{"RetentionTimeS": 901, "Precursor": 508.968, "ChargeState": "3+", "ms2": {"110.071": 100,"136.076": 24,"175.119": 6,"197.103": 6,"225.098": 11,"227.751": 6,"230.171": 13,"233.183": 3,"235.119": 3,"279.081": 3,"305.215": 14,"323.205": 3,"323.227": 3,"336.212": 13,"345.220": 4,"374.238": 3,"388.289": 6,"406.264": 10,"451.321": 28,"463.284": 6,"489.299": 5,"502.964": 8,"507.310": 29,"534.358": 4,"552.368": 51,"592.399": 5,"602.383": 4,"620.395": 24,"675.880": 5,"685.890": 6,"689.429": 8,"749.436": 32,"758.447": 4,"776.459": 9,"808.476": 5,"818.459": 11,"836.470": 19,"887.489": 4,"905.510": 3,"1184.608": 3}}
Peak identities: {"451.32": "y1", "552.37": "y2", "689.43": "y3", "345.22": "y3++", "776.46": "y4", "905.51": "y5", "406.26": "b1", "507.31": "b2", "620.40": "b3", "749.44": "b4", "836.47": "b5", "534.36": "y2-H2O", "336.21": "y3-H2O++", "758.45": "y4-H2O", "887.49": "y5-H2O", "489.30": "b2-H2O", "602.38": "b3-H2O", "818.46": "b5-H2O", "592.40": "a3", "808.48": "a5", "502.96": "parent-H2O+++", "197.10": "int. SH-CO", "225.10": "int. SH", "110.07": "Imm-H", "305.22": "intact tag"}
ID: [TMTpro]-TTIESHTK[TMTpro] - 0.99
PTMs: a TMTpro tag on the N-terminus and a TMTpro tag on K8 | Monoisotopic mass: 1523.8805 Da | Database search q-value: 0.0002 | Taxon: Homo sapiens | Measured neutral mass: 1523.882 Da

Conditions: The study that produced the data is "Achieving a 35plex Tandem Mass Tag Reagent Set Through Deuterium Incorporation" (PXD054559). Organism of origin: Homo sapiens. Protease used: trypsin. Which fragmentation method? HCD.